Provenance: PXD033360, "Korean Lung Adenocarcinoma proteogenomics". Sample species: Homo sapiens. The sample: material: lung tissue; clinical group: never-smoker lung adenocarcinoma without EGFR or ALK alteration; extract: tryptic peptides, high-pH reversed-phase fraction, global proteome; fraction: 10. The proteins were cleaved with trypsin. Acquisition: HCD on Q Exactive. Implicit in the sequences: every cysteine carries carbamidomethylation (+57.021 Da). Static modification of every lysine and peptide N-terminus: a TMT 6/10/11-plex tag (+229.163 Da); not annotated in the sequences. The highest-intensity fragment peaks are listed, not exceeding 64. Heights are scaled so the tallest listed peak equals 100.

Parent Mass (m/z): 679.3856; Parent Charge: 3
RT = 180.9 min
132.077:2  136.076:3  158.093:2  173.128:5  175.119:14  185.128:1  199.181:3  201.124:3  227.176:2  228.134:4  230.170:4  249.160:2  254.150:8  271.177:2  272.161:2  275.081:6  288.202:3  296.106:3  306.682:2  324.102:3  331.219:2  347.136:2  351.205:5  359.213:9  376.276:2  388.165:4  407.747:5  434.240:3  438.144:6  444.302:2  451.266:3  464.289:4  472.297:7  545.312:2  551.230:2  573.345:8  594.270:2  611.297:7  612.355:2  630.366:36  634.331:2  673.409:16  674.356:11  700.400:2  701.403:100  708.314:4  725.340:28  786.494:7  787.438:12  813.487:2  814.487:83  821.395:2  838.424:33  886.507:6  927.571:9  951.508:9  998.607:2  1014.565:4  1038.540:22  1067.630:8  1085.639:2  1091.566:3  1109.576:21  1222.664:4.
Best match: ELTGALIASLINCYIR - 99%
PTMs: only the fixed ones; Molecular formula: C88[13C]4H155N22[15N]O26S; Calculated monoisotopic mass: 2035.1339 Da; Precursor mass error: +0.5 ppm; Intensity explained: 89%; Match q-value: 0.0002; Protein match: Nuclear pore complex protein Nup155 (NUP155, O75694); Protein positions: 832-847; Species: Homo sapiens; Order not shown by the fragments: none
Annotated peaks: 701.403 -> b5+, 814.487 -> b6+, 630.366 -> b4+, 838.424 -> y6+, 725.340 -> y5+, 1038.540 -> y8+, 1109.576 -> y9+, 673.409 -> a5+, 175.119 -> y1+, 951.508 -> y7+, 927.571 -> b7+, 359.213 -> b1+, 1067.630 -> b9-H2O+, 573.345 -> b3+, 254.150 -> int LTG-H2O, 786.494 -> a6+, 472.297 -> b2+, 611.297 -> y4+, 275.081 -> int NC, 438.144 -> int NCY, 173.128 -> int SL-CO, 1222.664 -> y10+, 228.134 -> int IN, 230.170 -> cleaved tag, 708.314 -> y5-NH3+, 388.165 -> int INC, 296.106 -> int CY-CO, 451.266 -> y3+, 199.181 -> int LI-CO, 288.202 -> y2+, 324.102 -> int CY, 1091.566 -> y9-H2O+, 434.240 -> y3-NH3+, 136.076 -> imm. Y, 201.124 -> int SL, 551.230 -> int INCY, 444.302 -> a2+, 227.176 -> int LI, 158.093 -> y1-NH3+, 272.161 -> int LTG, 612.355 -> b4-H2O+, 821.395 -> y6-NH3+, 594.270 -> y4-NH3+, 271.177 -> y2-NH3+, 331.219 -> a1+, 998.607 -> b8+, 1085.639 -> b9+, 185.128 -> int AL